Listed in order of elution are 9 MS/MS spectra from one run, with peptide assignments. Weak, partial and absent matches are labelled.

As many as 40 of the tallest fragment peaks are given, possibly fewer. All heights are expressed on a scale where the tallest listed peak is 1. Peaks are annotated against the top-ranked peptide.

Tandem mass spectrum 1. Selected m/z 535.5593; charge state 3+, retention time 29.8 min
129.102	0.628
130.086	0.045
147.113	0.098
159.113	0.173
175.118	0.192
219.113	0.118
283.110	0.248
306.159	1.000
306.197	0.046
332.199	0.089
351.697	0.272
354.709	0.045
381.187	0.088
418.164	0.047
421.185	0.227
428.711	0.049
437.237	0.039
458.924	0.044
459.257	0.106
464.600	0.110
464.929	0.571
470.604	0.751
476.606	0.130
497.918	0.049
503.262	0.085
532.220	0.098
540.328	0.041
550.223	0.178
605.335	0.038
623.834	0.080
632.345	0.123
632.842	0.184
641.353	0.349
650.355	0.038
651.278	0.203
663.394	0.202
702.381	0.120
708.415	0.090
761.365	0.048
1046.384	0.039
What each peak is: y1+ 175.118 | y2+ 306.159 | y3+ 421.185 | y4+ 550.223 | y5+ 651.278 | b2++ 129.102 | y4-H2O+ 532.220 | y7-H3PO4++ 418.164 | b9-H3PO4++ 428.711
What it could be:
#1 KKSVGGDS(+79.97)DTEDMR - moderate, 80%
#2 KKS(+79.97)VGGDSDTEDMR - very weak, 20%
Localization is not certain.
Precursor neutral mass: 1603.656 Da

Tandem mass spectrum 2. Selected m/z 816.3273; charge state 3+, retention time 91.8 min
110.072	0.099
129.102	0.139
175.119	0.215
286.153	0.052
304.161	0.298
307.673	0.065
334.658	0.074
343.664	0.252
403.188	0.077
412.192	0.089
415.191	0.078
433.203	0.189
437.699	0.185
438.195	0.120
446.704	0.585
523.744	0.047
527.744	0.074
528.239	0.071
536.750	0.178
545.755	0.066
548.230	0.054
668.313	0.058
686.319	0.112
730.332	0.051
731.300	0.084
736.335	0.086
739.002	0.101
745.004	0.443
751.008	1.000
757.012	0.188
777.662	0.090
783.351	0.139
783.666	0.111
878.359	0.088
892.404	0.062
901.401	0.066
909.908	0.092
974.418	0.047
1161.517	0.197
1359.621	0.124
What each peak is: y1+ 175.119 | y2+ 304.161 | y3+ 433.203 | y4+ 548.230 | b2+ 286.153 | b3+ 415.191 | b5+ 686.319 | b5++ 343.664 | b6++ 412.192 | y6-H3PO4+ 731.300 | y7-H3PO4+ 878.359 | y10-H3PO4+ 1161.517 | y12-H3PO4+ 1359.621 | b5-H2O+ 668.313 | b5-H2O++ 334.658 | b6-H2O++ 403.188 | b7-H3PO4+ 892.404 | b7-H3PO4++ 446.704 | b9-H3PO4++ 545.755 | precursor-H3PO4+++ 783.666 | imm H 110.072
What it could be:
#1 ERERDHS(+79.97)PTPSVFNS(+79.97)DEER - strong, 95%
Matched intensity: 48%; Precursor neutral mass: 2445.960 Da

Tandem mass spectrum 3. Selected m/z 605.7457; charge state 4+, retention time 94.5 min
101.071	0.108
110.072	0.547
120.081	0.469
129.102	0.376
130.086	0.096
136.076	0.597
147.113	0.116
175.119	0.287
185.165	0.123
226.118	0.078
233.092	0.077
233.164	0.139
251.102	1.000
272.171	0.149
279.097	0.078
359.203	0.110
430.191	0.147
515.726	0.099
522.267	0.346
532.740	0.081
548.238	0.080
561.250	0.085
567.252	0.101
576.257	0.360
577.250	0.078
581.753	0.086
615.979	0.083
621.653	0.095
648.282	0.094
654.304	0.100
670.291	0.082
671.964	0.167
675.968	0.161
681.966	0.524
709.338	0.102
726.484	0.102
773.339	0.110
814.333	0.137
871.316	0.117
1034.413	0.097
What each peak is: y1+ 175.119 | y3+ 359.203 | y4+ 522.267 | b2+ 279.097 | b6+ 814.333 | b8+ 1034.413 | y9-H3PO4++ 532.740 | y10-H3PO4++ 576.257 | a2+ 251.102 | imm H 110.072 | imm Y 136.076
What it could be:
#1 DYTYRDYGHSS(+79.97)SRDDYPSR - weak, 45%
#2 DYTYRDYGHSSS(+79.97)RDDYPSR - weak, 40%
#3 DYTYRDYGHS(+79.97)SSRDDYPSR - very weak, 5%
Localization is not certain.
Precursor neutral mass: 2418.954 Da

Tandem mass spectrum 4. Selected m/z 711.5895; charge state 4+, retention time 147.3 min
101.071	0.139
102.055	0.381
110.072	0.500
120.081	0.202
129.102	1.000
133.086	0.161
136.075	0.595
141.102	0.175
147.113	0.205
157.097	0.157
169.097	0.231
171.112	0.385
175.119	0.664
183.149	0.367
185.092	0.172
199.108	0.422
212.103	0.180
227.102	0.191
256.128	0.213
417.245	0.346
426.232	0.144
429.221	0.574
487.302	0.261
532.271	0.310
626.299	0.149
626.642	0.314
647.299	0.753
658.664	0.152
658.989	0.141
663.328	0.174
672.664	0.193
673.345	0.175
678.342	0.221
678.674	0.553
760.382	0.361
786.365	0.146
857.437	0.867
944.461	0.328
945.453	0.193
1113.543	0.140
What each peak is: y1+ 175.119 | y3+ 417.245 | y4+ 532.271 | y5+ 647.299 | y6+ 760.382 | y7+ 857.437 | y7++ 429.221 | y8+ 944.461 | b2+ 199.108 | b4+ 426.232 | a2+ 171.112 | int(PA-CO) 141.102 | int(PS-CO) 157.097 | int(PA) 169.097 | int(PS) 185.092 | int(PN) 212.103 | int(SPA) 256.128 | imm E 102.055 | imm H 110.072
What it could be:
#1 TPNLVKHS(+79.97)PSEDKMSPASPIDDIER - weak, 45%
#2 TPNLVKHSPSEDKMS(+79.97)PASPIDDIER - very weak, 35%
#3 TPNLVKHSPS(+79.97)EDKMSPASPIDDIER - very weak, 10%
Localization is not certain.
Precursor neutral mass: 2842.329 Da

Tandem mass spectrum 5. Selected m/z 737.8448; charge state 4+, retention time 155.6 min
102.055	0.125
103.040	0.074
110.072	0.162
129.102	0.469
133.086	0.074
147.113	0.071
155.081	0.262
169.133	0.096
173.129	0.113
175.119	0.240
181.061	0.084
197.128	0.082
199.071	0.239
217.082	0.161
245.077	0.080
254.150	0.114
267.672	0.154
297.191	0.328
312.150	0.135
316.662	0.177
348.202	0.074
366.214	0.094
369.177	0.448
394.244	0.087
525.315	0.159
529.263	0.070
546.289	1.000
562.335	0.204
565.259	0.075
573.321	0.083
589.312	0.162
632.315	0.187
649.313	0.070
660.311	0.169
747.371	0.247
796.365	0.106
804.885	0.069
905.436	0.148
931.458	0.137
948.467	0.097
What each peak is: y1+ 175.119 | y4+ 546.289 | y7+ 905.436 | y13++ 796.365 | b2+ 217.082 | y4-NH3+ 529.263 | y11-H3PO4++ 649.313 | y13-H3PO4++ 747.371 | y14-H3PO4++ 804.885 | y17-H3PO4++ 931.458 | b2-H2O+ 199.071 | a1+ 102.055 | int(PG) 155.081 | int(PV-CO) 169.133 | int(PV) 197.128 | int(VPG) 254.150 | int(PAK) 297.191 | int(PGVD) 369.177 | int(PAKS(+79.97)PV) 660.311 | imm H 110.072
What it could be:
#1 ESIPAKS(+79.97)PVPGVDPVVSHS(+79.97)PFDPHHR - weak, 45%
#2 ESIPAKS(+79.97)PVPGVDPVVS(+79.97)HSPFDPHHR - weak, 40%
Localization is not certain.
Precursor neutral mass: 2947.350 Da

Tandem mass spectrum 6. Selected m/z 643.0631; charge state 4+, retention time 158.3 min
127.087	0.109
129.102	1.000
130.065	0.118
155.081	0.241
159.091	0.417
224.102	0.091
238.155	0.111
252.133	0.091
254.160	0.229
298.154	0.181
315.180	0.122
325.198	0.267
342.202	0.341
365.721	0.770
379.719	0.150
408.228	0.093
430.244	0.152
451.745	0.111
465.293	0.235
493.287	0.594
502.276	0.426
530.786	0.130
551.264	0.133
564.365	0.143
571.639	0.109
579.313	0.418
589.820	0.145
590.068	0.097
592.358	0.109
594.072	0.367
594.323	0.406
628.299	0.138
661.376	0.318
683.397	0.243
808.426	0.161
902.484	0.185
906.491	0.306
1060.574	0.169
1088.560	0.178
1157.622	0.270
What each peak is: y3+ 430.244 | y5+ 683.397 | y5++ 342.202 | y9++ 551.264 | y11++ 628.299 | b2+ 254.160 | b3+ 325.198 | b5+ 493.287 | b6+ 592.358 | y1-H2O+ 129.102 | y2-H2O+ 315.180 | y8-H3PO4+ 906.491 | y9-H3PO4++ 502.276 | y10-H3PO4+ 1060.574 | y10-H3PO4++ 530.786 | y11-H3PO4+ 1157.622 | y11-H3PO4++ 579.313 | y15-H3PO4++ 808.426 | b7-H3PO4+ 661.376 | b8-H3PO4++ 379.719 | b9-H3PO4++ 408.228 | b10-H3PO4+ 902.484 | b10-H3PO4++ 451.745 | b11-H3PO4+ 1088.560 | a5+ 465.293 | int(PG-CO) 127.087 | int(PG) 155.081 | int(PGP) 252.133 | imm W 159.091
What it could be:
#1 RPAPAVS(+79.97)PGSWKPGPPGS(+79.97)PRPWK - very strong, 99%
Matched intensity: 74%; Precursor neutral mass: 2568.223 Da

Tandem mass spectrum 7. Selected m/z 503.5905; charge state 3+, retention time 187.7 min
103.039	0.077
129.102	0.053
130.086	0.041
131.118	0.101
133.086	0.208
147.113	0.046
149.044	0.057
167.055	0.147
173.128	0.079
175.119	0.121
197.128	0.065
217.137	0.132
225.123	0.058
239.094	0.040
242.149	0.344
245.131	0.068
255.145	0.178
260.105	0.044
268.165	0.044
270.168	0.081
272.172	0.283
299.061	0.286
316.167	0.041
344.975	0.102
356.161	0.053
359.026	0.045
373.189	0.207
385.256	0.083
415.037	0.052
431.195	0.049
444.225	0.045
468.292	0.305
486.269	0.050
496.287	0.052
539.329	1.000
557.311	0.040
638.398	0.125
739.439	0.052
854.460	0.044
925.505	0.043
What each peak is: y1+ 175.119 | y2+ 272.172 | y3+ 385.256 | b2+ 242.149 | b3+ 373.189 | b4+ 486.269 | b5+ 557.311 | y2-NH3+ 255.145 | y4-H3PO4+ 468.292 | y5-H3PO4+ 539.329 | y5-H3PO4++ 270.168 | y6-H3PO4+ 638.398 | y7-H3PO4+ 739.439 | y9-H3PO4+ 925.505 | b2-NH3+ 225.123 | b3-NH3+ 356.161 | int(ML-CO) 217.137 | int(ML) 245.131 | int(QM) 260.105 | int(MLA) 316.167 | int(MLAD) 431.195 | int(QMLA) 444.225
What it could be:
#1 IQMLADTVAT(+79.97)LPR - very strong, 99%
Matched intensity: 69%; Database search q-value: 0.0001; Precursor neutral mass: 1507.750 Da

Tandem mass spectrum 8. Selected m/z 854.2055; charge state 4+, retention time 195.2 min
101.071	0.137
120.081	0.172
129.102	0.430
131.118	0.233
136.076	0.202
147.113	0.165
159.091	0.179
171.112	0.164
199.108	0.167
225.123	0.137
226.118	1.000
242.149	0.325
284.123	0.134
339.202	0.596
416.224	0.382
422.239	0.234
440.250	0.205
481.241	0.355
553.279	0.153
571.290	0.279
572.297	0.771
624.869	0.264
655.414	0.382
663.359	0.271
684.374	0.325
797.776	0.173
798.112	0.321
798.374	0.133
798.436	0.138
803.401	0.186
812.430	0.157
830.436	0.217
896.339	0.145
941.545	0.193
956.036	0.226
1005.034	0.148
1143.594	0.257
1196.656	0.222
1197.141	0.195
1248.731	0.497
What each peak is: y1+ 147.113 | y6+ 655.414 | y9+ 941.545 | y12+ 1248.731 | y12++ 624.869 | y18++ 1005.034 | y23+++ 830.436 | b2+ 242.149 | b3+ 339.202 | b7+ 812.430 | y1-H2O+ 129.102 | y18-H3PO4++ 956.036 | b2-NH3+ 225.123 | int(PQIT) 440.250 | int(PPSAQ) 481.241 | int(PQITM) 571.290 | int(PQITMI) 684.374 | imm Q 101.071
What it could be:
#1 LQPQITMIPPSAQPPRTQT(+79.97)PPLGQTPQLGLK - moderate, 65%
#2 LQPQITMIPPSAQPPRT(+79.97)QTPPLGQTPQLGLK - very weak, 25%
Localization is not certain.
Precursor neutral mass: 3412.793 Da

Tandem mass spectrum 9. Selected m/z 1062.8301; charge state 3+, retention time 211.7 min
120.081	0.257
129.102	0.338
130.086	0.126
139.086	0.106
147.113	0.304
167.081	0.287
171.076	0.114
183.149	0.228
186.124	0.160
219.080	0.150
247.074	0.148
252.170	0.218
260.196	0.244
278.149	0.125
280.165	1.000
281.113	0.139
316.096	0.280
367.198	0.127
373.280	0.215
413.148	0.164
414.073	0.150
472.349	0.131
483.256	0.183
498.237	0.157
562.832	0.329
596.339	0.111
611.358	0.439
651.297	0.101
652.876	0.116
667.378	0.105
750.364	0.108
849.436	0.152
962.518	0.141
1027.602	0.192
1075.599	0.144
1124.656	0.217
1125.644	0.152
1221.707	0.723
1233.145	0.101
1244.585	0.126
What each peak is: y1+ 147.113 | y2+ 260.196 | y3+ 373.280 | y4+ 472.349 | y9+ 1027.602 | y10+ 1124.656 | y10++ 562.832 | y11+ 1221.707 | y11++ 611.358 | b2+ 247.074 | b3+ 414.073 | y1-H2O+ 129.102 | y1-NH3+ 130.086 | y12-H3PO4++ 652.876 | y23-H3PO4++ 1233.145 | b3-H3PO4+ 316.096 | b4-H3PO4+ 413.148 | a2+ 219.080 | int(GK) 186.124 | int(PPPETE) 651.297
What it could be:
#1 DMS(+79.97)PLSETEMALGKDVT(+79.97)PPPETEVVLIK - moderate, 70%
#2 DMS(+79.97)PLS(+79.97)ETEMALGKDVTPPPETEVVLIK - very weak, 10%
#3 DMS(+79.97)PLSET(+79.97)EMALGKDVTPPPETEVVLIK - very weak, 5%
Localization is not certain.
Precursor neutral mass: 3185.468 Da

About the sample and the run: Species sampled: Homo sapiens. Enzyme used for proteolysis: trypsin. The spectra come from Q Exactive Plus, and fragmentation was by HCD.